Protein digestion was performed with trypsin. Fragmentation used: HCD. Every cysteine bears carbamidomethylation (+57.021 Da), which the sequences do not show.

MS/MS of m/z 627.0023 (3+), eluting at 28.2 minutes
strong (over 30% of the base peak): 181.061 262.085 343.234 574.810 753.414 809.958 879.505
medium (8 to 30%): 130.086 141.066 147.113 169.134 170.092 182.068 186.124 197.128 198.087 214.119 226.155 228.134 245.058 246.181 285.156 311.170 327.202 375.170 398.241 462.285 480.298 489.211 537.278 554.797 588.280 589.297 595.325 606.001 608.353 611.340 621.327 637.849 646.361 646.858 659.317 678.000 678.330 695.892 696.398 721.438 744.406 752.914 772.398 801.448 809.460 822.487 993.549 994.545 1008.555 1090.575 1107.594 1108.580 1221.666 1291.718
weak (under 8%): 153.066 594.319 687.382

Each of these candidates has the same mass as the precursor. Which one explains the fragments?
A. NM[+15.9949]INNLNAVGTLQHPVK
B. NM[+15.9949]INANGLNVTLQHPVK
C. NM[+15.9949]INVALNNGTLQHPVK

NM[+15.9949]INVALNNGTLQHPVK, listed as C. Matched b and y ions by option: 14 for A, 13 for B and 21 for C.

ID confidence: 99%
Peak assignments: 262.085 b2, 343.234 y3, 809.958 y15^2 13C, 879.505 y8, 147.113 y1, 588.280 b5, 228.134 int(IN), 809.460 y15^2, 480.298 y4, 721.438 y6, 646.858 y12^2 13C, 646.361 y12^2, 752.914 y14^2, 375.170 b3, 214.119 int(NV), 659.317 b6, 245.058 b2-NH3, 1107.594 y10, 608.353 y5, 285.156 int(NVA), 994.545 y9 13C, 489.211 b4, 130.086 y1-NH3, 993.549 y9, 822.487 y7, 186.124 int(NV-CO), 198.087 b2-CH4SO, 462.285 y4-H2O, 169.134 int(PV-CO), 772.398 b7, 621.327 p-NH3^3, 246.181 y2, 744.406 y14-NH3^2, 197.128 int(PV), 327.202 int(INV), 398.241 int(INVA), 311.170 b3-CH4SO, 637.849 y12-NH3^2, 1090.575 y10-NH3, 696.398 y13^2 13C, 695.892 y13^2, 1291.718 y12, 687.382 y13-NH3^2